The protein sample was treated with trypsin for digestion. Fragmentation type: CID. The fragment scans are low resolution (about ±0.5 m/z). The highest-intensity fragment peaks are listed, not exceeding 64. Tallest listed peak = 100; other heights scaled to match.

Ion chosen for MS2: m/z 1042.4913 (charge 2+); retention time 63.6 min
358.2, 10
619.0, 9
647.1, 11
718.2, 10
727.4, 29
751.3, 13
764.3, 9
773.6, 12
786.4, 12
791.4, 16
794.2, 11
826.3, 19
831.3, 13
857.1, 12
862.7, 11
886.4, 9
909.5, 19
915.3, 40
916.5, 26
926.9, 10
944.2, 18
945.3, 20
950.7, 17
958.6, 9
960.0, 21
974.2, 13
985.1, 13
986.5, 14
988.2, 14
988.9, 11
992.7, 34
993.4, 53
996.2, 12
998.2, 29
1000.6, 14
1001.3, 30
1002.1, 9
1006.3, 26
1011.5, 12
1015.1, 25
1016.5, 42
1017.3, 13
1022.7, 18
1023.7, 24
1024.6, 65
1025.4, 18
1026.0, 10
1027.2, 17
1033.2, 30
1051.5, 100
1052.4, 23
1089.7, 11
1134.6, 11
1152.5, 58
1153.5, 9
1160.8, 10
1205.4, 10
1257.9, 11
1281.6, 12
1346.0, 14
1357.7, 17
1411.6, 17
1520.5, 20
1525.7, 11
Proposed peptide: IANLFDEETPQVYTAC(+57.02)GR - 90%
Elemental formula: C90H138N24O31S | Theoretical neutral mass: 2082.9681 Da | Error: -0.0 ppm | Intensity explained: 34% | Backbone bonds with an ion: 7 of 17 | Observed mass: 2082.968 Da
Annotated peaks: y9 = 1051.5, y10 = 1152.5, b9-NH3 = 1016.5, b8-NH3 = 915.3, y6 = 727.4, b8-NH3 M+1 = 916.5, y9 M+1 = 1052.4, b13 = 1520.5, y7 = 826.3, b12 = 1357.7, b9-NH3 M+1 = 1017.3, y11 = 1281.6, b7-NH3 = 786.4, y13 = 1525.7, y10 M+1 = 1153.5